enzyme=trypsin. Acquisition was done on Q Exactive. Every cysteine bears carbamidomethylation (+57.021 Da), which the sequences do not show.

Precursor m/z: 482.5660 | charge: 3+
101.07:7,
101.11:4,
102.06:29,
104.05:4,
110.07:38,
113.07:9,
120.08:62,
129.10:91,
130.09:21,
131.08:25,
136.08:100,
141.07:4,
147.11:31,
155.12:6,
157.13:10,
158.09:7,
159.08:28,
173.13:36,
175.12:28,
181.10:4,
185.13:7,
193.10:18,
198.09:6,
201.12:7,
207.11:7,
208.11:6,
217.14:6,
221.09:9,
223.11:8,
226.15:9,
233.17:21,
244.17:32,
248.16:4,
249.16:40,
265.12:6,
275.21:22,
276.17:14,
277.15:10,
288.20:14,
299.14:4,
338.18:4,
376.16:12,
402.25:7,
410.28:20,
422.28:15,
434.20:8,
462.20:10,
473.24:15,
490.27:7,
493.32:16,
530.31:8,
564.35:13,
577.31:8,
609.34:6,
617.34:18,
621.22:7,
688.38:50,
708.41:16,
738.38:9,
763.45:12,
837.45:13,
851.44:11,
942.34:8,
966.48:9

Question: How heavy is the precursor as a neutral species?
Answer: 1444.676 Da, calculated as (m/z − 1.00728) × 3.

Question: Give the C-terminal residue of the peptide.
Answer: Lysine (K)

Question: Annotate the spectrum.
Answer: y1 +K at 147.11; y2 +K at 275.21; y3 +F at 422.28; y4 +A at 493.32; y5 +A at 564.35; y7 +GS at 708.41; y8 +E at 837.45; y9 +E at 966.48; b2 +TG at 159.08; y1-18 at 129.10; y1-17 at 130.09; b2-18 at 141.07; b4-18 at 299.14; b5-18 at 462.20; a2 at 131.08; K immonium at 101.11; E immonium at 102.06; F immonium at 120.08; Y immonium at 136.08

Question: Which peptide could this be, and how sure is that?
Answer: TGTGYEEGSAAFKK (0.99)